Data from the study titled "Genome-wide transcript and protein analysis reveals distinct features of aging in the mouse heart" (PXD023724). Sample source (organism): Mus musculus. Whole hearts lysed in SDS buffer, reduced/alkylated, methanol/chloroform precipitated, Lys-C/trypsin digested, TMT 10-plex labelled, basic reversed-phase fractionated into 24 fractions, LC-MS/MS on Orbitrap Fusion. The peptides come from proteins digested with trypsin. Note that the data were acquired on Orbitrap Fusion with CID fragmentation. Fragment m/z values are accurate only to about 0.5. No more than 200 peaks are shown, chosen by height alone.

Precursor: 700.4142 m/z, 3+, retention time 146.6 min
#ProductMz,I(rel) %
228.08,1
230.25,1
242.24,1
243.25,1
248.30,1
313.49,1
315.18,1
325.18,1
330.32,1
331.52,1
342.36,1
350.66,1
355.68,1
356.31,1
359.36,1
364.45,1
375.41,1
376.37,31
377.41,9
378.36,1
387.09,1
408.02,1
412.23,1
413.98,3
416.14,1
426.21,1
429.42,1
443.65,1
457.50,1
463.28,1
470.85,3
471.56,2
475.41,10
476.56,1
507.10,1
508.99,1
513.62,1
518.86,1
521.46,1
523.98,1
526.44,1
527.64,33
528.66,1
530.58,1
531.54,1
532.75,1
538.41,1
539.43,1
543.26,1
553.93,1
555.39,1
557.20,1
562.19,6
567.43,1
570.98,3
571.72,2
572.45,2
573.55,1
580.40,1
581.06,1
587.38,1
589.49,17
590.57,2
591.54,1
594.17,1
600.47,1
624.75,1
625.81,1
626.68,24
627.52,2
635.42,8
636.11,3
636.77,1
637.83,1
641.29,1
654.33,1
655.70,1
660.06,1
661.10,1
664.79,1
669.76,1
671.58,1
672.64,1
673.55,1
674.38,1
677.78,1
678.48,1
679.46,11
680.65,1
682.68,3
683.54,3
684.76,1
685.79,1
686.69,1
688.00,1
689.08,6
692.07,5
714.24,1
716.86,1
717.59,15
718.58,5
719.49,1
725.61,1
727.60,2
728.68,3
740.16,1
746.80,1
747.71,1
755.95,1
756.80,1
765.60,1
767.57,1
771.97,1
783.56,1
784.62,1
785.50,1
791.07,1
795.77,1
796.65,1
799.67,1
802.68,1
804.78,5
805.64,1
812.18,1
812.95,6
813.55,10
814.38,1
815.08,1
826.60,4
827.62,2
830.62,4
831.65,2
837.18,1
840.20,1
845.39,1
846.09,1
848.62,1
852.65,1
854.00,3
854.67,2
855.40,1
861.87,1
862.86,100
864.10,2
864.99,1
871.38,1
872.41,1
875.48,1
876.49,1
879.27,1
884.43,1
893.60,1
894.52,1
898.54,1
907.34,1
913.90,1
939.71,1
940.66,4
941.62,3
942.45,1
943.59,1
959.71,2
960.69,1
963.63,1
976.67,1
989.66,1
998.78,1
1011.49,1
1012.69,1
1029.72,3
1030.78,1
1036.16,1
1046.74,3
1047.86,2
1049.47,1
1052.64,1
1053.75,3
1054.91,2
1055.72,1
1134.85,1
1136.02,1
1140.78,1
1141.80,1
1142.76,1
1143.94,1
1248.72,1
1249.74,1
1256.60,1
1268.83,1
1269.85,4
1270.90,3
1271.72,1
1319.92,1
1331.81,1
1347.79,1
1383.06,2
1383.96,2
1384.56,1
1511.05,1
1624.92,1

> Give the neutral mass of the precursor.
First m/z − 1.00728, then × 3: 2098.221 Da.

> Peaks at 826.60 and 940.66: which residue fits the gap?
A difference of 114.06 is observed; it matches asparagine (N), residue mass 114.04.

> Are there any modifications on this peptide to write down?
Yes, the peptide carries a TMT 6/10/11-plex tag on the N-terminus and a TMT 6/10/11-plex tag on K15.

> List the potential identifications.
[+229.1629]-FPGPVVNLSEIQNVK[+229.1629] (very strong, 99%)

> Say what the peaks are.
376.37  y1
470.85  b7^2
475.41  y2
476.56  y2+i
527.64  b8^2
570.98  b9^2
572.45  y3-NH3
573.55  y3-NH3+i
589.49  y3
590.57  y3+i
626.68  b10-H2O^2
635.42  b10^2
692.07  b11^2
717.59  y4
718.58  y4+i
812.95  b13^2
826.60  b6
827.62  b6+i
830.62  y5
831.65  y5+i
862.86  b14^2
940.66  b7
959.71  y6
960.69  y6+i
1029.72  y7-NH3
1030.78  y7-NH3+i
1046.74  y7
1047.86  y7+i
1053.75  b8
1054.91  b8+i
1269.85  b10
1270.90  b10+i

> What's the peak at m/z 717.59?
The ion y4 accounts for m/z 717.59: the last 4 residues (QNVK), charge 1+.

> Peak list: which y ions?
y1, y2, y3, y4, y5, y6 and y7.